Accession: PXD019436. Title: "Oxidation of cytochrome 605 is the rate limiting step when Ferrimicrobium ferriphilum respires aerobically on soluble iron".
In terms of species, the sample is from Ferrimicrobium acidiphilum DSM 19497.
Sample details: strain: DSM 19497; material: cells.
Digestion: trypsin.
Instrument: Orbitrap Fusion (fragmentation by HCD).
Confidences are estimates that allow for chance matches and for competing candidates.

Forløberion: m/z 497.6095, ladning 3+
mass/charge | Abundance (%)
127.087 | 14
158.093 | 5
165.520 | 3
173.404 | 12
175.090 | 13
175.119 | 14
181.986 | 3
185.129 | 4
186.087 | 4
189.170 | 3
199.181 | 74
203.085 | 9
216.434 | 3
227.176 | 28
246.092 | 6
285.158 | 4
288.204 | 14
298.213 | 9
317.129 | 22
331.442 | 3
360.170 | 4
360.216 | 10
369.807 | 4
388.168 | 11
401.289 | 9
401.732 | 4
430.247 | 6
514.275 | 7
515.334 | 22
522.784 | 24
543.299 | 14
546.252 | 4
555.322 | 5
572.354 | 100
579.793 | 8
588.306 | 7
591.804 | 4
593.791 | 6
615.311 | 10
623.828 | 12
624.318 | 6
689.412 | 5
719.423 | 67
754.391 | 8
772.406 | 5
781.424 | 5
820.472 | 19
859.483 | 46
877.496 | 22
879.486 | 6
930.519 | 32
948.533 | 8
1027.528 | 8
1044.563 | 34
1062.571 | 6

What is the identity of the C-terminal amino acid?
Residue: arginine (R).

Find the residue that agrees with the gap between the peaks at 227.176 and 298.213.
gap=71.037; residue=alanine (A); residue mass=71.037

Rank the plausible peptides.
IIAMNAGTFGNIIR
Probability: 99%
Also possible: -

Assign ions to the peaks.
y_5 (572.354) | a_2 (199.181) | y_6 (719.423) | y_8-H2O (859.483) | y_10-H2O (1044.563) | y_9-H2O (930.519) | b_2 (227.176) | y_10-H2O²⁺ (522.784) | y_4 (515.334) | y_8 (877.496) | internal-AMN (317.129) | y_7 (820.472) | y_1 (175.119) | y_2 (288.204) | b_5 (543.299) | internal-AM-CO (175.090) | y_12-H2O²⁺ (623.828) | internal-AMNA (388.168) | y_6²⁺ (360.216) | internal-AM (203.085) | b_3 (298.213) | y_3 (401.289) | y_9 (948.533) | b_8-H2O (754.391) | y_11-H2O²⁺ (588.306) | internal-MN (246.092) | y_10 (1062.571) | y_12-NH3²⁺ (624.318) | y_8-H2O²⁺ (430.247) | b_8 (772.406) | y_1-NH3 (158.093) | y_5-NH3 (555.322) | y_7-H2O²⁺ (401.732) | internal-NA (186.087) | internal-IA (185.129) | internal-GNI (285.158)

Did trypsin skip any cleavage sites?
None.